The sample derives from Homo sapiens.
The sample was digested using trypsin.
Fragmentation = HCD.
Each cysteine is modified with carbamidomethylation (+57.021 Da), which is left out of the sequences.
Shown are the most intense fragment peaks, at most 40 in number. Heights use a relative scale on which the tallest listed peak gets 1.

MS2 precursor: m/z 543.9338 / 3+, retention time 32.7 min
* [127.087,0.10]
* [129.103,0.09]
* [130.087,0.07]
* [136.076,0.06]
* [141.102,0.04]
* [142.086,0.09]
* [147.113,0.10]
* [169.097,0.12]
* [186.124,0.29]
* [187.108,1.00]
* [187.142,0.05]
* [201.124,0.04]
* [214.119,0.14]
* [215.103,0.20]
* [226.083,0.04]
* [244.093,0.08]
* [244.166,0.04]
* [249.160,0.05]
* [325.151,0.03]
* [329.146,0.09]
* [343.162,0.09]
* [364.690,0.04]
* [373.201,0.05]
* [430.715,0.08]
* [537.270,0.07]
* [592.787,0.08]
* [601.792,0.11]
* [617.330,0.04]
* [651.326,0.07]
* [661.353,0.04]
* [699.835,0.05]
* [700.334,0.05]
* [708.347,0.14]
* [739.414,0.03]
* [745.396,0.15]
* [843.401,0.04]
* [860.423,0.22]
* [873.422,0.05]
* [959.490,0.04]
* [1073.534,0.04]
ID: DVNVENVN[Deamidated]QQRGEK
Reliability: 99%
Alternatives: none close
Calculated mass: 1628.7754 Da
Precursor error: +2.5 ppm
Explained intensity: 82%
Cleavages seen: 8 of 13
Fragment annotation:
* [127.087,0.10] <?>
* [129.103,0.09] <y1-H2O>
* [130.087,0.07] <y1-NH3>
* [136.076,0.06] <?>
* [141.102,0.04] <?>
* [142.086,0.09] <?>
* [147.113,0.10] <y1>
* [169.097,0.12] <?>
* [186.124,0.29] <internal-VN-CO>
* [187.108,1.00] <a2>
* [187.142,0.05] <?>
* [201.124,0.04] <?>
* [214.119,0.14] <internal-VN>
* [215.103,0.20] <b2>
* [226.083,0.04] <internal-EN-H2O>
* [244.093,0.08] <internal-EN>
* [244.166,0.04] <?>
* [249.160,0.05] <?>
* [325.151,0.03] <internal-NVE-H2O>
* [329.146,0.09] <b3>
* [343.162,0.09] <internal-NVE>
* [364.690,0.04] <y6-NH3^2+>
* [373.201,0.05] <y6^2+>
* [430.715,0.08] <y7^2+>
* [537.270,0.07] <y9^2+>
* [592.787,0.08] <y10-H2O^2+>
* [601.792,0.11] <y10^2+>
* [617.330,0.04] <?>
* [651.326,0.07] <y11^2+>
* [661.353,0.04] <?>
* [699.835,0.05] <y12-NH3^2+>
* [700.334,0.05] <y12-NH3^2+ 13C>
* [708.347,0.14] <y12^2+>
* [739.414,0.03] <?>
* [745.396,0.15] <y6>
* [843.401,0.04] <y7-NH3>
* [860.423,0.22] <y7>
* [873.422,0.05] <?>
* [959.490,0.04] <y8>
* [1073.534,0.04] <y9>